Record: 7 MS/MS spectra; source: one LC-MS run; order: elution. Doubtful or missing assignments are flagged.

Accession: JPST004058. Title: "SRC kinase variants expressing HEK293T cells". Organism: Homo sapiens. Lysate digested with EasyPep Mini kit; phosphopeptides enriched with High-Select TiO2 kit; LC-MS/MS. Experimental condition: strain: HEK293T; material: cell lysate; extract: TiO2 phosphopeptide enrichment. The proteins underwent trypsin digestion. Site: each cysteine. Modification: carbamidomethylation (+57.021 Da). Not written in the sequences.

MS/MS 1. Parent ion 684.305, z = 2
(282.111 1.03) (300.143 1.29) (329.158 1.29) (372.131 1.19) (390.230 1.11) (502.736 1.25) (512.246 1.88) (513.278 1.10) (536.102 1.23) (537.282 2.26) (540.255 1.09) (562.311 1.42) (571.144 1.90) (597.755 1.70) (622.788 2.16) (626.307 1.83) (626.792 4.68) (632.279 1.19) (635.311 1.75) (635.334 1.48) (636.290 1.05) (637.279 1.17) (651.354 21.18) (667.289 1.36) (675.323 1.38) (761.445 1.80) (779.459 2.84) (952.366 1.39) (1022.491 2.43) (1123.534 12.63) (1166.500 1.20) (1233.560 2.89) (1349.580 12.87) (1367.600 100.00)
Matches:
1. DETY[Phospho]KPHLER (confident, 98%)
Theoretical neutral mass: 1366.5918 Da | Source protein: E3 ubiquitin-protein ligase ZFP91 (ZFP91, Q96JP5)
Fragment annotation: 390.230 (y6(2+)) | 502.736 (y7-18(2+)) | 537.282 (y4-17) | 571.144 (b4-18) | 626.792 (y9(2+)) | 635.311 (precursor-98(2+)) | 651.354 (y5) | 761.445 (y6-18) | 779.459 (y6) | 1022.491 (y7) | 1123.534 (y8) | 1367.600 (precursor)

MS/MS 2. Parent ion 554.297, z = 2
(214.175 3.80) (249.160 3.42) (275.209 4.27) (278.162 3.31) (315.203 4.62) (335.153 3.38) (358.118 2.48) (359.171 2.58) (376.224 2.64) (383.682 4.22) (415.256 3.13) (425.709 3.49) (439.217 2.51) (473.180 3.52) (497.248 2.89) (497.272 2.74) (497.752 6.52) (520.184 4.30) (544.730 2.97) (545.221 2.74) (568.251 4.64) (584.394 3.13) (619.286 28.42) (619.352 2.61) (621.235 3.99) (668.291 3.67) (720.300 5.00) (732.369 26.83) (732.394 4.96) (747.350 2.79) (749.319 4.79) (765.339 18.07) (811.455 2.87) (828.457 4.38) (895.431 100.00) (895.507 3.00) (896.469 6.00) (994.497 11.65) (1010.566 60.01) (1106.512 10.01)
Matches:
1. IVYLY[Phospho]TKK (confident, 99%)
Theoretical neutral mass: 1106.5777 Da | Source protein: Large ribosomal subunit protein eL34 (RPL34, P49207)
Fragment annotation: 275.209 (y2) | 376.224 (b3) | 439.217 (y6-18(2+)) | 473.180 (internal Y[Phospho]TK) | 497.752 (y7(2+)) | 520.184 (internal YLY[Phospho]) | 619.286 (y4) | 621.235 (internal YLY[Phospho]T) | 732.369 (y5) | 895.431 (y6) | 994.497 (y7)

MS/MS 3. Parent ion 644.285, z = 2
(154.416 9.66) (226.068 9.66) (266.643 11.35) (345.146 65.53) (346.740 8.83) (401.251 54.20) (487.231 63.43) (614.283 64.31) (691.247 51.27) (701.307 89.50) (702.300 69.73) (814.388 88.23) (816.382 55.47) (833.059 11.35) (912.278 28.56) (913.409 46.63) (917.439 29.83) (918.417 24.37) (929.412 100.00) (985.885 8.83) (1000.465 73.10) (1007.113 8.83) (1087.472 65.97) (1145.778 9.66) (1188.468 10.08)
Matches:
1. EASADLSPY[Phospho]VR (confident, 98%)
Theoretical neutral mass: 1286.5544 Da | Source protein: AP-3 complex subunit beta-1 (AP3B1, O00203)
Fragment annotation: 701.307 (y5) | 814.388 (y6) | 929.412 (y7) | 1000.465 (y8) | 1087.472 (y9)

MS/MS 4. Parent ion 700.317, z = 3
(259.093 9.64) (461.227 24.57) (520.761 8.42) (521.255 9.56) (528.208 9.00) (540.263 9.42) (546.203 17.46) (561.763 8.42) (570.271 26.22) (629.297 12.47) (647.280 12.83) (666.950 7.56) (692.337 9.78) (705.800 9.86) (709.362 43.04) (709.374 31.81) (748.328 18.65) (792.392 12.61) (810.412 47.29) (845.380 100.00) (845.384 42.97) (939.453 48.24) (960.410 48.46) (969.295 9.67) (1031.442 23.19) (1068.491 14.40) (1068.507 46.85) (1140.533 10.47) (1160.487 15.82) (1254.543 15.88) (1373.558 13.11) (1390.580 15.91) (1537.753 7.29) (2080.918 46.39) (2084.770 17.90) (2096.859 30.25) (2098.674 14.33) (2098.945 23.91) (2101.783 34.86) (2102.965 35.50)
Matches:
1. THSVNGITEEADPTIY[Phospho]SGK (probable, 90%)
Theoretical neutral mass: 2097.9256 Da | Source protein: Cold shock domain-containing protein E1 (CSDE1, O75534)
Fragment annotation: 259.093 (internal EE) | 461.227 (b9-18(2+)) | 561.763 (b11-17(2+)) | 570.271 (b11(2+)) | 647.280 (y5) | 692.337 (b7-17) | 709.362 (b7) | 748.328 (y6) | 810.412 (b8) | 845.380 (y7) | 939.453 (b9) | 960.410 (y8) | 1031.442 (y9) | 1068.491 (b10) | 1160.487 (y10) | 1373.558 (y12-17) | 1390.580 (y12) | 2098.945 (precursor)

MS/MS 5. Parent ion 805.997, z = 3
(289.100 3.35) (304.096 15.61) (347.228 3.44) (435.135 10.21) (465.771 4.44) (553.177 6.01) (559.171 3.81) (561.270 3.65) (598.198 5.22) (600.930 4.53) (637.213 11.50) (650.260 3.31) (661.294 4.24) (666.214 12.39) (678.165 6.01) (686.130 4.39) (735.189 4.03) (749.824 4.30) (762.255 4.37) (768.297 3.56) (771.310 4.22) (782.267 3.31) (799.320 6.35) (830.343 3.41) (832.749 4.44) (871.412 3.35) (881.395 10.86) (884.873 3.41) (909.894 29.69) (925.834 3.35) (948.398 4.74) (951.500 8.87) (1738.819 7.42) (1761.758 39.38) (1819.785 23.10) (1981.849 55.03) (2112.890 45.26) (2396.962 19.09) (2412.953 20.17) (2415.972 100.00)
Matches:
1. DGMMYGPPVGTY[Phospho]HDPSAQEAGR (possible, 55%)
Fragment annotation: 304.096 (b3) | 435.135 (b4) | 598.198 (b5) | 637.213 (b6-18) | 881.395 (y16(2+)) | 909.894 (y17(2+)) | 948.398 (b9) | 1761.758 (y16) | 1981.849 (y18) | 2112.890 (y19) | 2415.972 (precursor)

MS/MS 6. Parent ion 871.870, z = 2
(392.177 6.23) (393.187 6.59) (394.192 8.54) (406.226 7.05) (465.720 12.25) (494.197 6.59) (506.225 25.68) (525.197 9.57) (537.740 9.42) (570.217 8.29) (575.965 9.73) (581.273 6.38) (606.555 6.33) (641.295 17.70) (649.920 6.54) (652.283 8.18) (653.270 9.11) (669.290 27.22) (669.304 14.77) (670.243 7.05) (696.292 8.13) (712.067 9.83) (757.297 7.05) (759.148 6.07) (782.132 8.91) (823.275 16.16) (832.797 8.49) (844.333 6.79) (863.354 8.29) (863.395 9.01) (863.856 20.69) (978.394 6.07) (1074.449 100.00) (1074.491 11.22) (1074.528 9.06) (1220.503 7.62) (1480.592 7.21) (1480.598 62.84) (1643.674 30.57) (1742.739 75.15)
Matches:
1. VYENYPTY[Phospho]DLTER (probable, 90%)
Theoretical neutral mass: 1741.7236 Da | Source protein: Protein DEK (DEK, P35659)
Fragment annotation: 392.177 (b3) | 506.225 (b4) | 570.217 (internal YENY) | 641.295 (a5) | 669.290 (b5) | 863.354 (precursor-17(2+)) | 1074.449 (y8) | 1220.503 (y9-17) | 1480.598 (y11) | 1643.674 (y12) | 1742.739 (precursor)

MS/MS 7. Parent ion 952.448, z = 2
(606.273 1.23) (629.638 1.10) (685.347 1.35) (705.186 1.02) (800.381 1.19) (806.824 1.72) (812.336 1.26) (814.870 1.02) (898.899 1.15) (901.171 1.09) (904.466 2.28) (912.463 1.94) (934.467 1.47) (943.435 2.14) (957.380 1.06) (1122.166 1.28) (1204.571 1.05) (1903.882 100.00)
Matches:
1. KEENLADWY[Phospho]SQVITK (unlikely, 25%)
2. KEENLADWYS[Phospho]QVITK (unlikely, 25%)
3. KEENLADWYSQVIT[Phospho]K (unlikely, 10%)
The fragments leave the site open.
Fragment annotation for the first candidate: 685.347 (b6) | 800.381 (b7) | 814.870 (y13-18(2+)) | 943.435 (precursor-18(2+)) | 1903.882 (precursor)